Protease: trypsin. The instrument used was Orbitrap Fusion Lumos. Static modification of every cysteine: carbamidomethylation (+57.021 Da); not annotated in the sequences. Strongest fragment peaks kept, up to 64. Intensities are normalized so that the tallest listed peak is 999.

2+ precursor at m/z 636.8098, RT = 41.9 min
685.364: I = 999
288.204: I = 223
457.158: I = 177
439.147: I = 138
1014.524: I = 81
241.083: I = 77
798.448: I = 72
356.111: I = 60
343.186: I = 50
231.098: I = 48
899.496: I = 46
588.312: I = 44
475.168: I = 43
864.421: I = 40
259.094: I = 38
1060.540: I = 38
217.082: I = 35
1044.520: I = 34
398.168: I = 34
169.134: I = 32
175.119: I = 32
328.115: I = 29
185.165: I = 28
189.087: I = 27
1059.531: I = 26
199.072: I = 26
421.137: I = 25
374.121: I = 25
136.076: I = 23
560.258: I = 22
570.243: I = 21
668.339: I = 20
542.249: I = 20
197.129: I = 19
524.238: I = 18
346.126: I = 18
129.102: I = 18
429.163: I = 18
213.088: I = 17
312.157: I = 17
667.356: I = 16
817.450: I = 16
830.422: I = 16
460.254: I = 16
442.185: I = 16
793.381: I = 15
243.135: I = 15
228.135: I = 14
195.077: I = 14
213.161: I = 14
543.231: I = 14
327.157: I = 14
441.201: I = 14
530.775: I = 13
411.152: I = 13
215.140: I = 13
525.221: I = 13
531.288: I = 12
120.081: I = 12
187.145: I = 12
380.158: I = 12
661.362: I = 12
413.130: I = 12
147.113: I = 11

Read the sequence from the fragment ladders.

For the precursor at m/z 636.8098 in charge state 2+, the neutral mass is 1271.605 Da.

For the y series, read from the C-terminus and start from water plus a proton (19.018):
y1 175.119: +156.101 = R
y2 288.204: +113.085 = L/I
y4 460.254: +172.050 = maybe D + G; order not shown
y5 531.288: +71.034 = A
y6 588.312: +57.024 = G
y7 685.364: +97.052 = P
y8 798.448: +113.084 = L/I
y9 899.496: +101.048 = T
y10 1014.524: +115.028 = possibly D
From the last y ion up to MH+: 258.09 = possibly E + E

The b series is read from the N-terminus and starts from a proton (1.007):
b2 259.094: +258.087 = possibly E + E
b3 374.121: +115.027 = possibly D
b4 475.168: +101.047 = T

Sequence with mass gaps: {258.087}{115.027}TLPGA{172.050}LR. L stands for leucine or isoleucine, which have the same mass.

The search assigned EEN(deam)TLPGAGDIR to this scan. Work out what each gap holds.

EE weighs 258.085, for the gap of 258.087.
N(deam) weighs 115.027, for the gap of 115.027.
GD weighs 172.048, for the gap of 172.050.
Its calculated mass is 1271.599 Da, and the precursor gives 1271.605.

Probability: 0.99
Peak identities: 175.119: y1+, 288.204: y2+, 460.254: y4+, 531.288: y5+, 588.312: y6+, 685.364: y7+, 343.186: y7++, 798.448: y8+, 899.496: y9+, 1014.524: y10+, 259.094: b2+, 374.121: b3+, 475.168: b4+, 667.356: y7-H2O+, 668.339: y7-NH3+, 241.083: b2-H2O+, 356.111: b3-H2O+, 457.158: b4-H2O+, 570.243: b5-H2O+, 231.098: a2+, 346.126: a3+, 187.145: TL-CO internal, 189.087: N(deam)T-CO internal, 197.129: TL-H2O internal, 199.072: N(deam)T-H2O internal, 215.140: TL internal, 217.082: N(deam)T internal, 398.168: PGAGD internal